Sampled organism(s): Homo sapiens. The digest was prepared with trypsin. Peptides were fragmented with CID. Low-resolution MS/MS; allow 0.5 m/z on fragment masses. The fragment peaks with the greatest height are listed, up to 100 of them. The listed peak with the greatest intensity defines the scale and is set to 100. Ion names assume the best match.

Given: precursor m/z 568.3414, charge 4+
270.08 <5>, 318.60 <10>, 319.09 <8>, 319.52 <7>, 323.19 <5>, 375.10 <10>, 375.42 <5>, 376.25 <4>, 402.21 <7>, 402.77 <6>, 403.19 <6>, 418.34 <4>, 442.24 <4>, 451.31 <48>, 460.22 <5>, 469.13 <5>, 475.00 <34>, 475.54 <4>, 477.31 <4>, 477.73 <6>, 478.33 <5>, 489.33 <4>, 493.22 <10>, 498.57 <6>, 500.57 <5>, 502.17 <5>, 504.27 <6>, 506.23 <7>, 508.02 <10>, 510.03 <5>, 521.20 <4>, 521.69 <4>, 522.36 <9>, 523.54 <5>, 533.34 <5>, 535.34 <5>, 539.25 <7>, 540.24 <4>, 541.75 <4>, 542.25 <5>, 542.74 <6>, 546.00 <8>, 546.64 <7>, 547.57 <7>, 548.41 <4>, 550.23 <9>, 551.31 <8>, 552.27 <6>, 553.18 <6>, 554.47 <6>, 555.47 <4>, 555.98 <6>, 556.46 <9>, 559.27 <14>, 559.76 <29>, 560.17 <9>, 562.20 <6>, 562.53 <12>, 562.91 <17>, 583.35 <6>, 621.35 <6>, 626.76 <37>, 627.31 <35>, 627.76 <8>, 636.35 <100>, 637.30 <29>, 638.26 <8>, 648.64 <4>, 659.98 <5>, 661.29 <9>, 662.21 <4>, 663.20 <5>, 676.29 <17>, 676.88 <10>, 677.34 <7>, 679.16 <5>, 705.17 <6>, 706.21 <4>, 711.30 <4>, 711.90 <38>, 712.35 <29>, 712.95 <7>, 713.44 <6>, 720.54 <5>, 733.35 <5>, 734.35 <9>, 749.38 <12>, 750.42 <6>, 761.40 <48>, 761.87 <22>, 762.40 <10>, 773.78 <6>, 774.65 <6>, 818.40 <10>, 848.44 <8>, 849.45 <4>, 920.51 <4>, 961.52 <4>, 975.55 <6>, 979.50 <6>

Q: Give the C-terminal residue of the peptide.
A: R, that is, arginine.

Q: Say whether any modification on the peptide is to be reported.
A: Yes, it is modified: a TMTpro tag on the N-terminus and a TMTpro tag on K2.

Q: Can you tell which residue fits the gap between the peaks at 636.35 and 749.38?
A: Delta = 113.03; match: leucine or isoleucine (L/I) (residue mass 113.08).

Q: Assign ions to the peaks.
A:
636.35  y5
761.40  b9++
711.90  b8++
626.76  b6++
637.30  y5 M+1
676.29  b7++
562.53  b5++
749.38  y6
818.40  b10++
522.36  y4-NH3
848.44  y7
402.21  y3
539.25  y4
750.42  y6 M+1
849.45  y7 M+1

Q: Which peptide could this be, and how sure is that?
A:
* (+304.21)-TK(+304.21)DGLEVAVLPHNIR [0.99]

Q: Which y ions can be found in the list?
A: y3, y4, y5, y6 and y7.